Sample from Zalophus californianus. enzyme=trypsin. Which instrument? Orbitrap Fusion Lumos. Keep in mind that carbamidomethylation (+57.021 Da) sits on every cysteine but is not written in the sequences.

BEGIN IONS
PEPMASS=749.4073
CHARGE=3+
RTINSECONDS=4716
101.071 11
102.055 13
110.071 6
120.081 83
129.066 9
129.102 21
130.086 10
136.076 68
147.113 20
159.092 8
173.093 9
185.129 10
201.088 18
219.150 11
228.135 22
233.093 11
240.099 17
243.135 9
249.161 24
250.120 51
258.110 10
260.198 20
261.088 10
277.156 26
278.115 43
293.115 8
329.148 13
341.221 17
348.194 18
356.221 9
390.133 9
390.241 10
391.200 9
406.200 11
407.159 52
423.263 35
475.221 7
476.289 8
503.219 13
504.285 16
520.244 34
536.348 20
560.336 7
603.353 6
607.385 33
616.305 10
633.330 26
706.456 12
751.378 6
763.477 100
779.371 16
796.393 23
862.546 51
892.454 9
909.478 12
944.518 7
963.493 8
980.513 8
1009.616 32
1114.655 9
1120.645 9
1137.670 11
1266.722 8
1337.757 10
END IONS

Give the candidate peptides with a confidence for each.
NYELLYLAEQFVGVALYLK, 99%

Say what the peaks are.
101.071 imm Q | 102.055 imm E | 120.081 imm F | 129.102 y1-H2O | 130.086 y1-NH3 | 136.076 imm Y | 147.113 y1 | 173.093 AE-CO internal | 185.129 LA internal | 201.088 AE internal | 228.135 GVA internal | 240.099 EQ-H2O internal | 243.135 EL internal | 249.161 LY-CO internal | 250.120 a2 | 258.110 EQ internal | 260.198 y2 | 261.088 b2-NH3 | 277.156 LY internal | 278.115 b2 | 293.115 YE internal | 329.148 AEQ internal | 341.221 GVAL internal | 348.194 YLA internal | 356.221 ELL internal | 390.133 b3-NH3 | 390.241 LLY internal | 406.200 YEL internal | 407.159 b3 | 423.263 y3 | 503.219 b4-NH3 | 520.244 b4 | 536.348 y4 | 607.385 y5 | 616.305 b5-NH3 | 633.330 b5 | 706.456 y6 | 763.477 y7 | 779.371 b6-NH3 | 796.393 b6 | 862.546 y8 | 892.454 b7-NH3 | 909.478 b7 | 963.493 b8-NH3 | 980.513 b8 | 1009.616 y9 | 1120.645 y10-NH3 | 1137.670 y10 | 1266.722 y11 | 1337.757 y12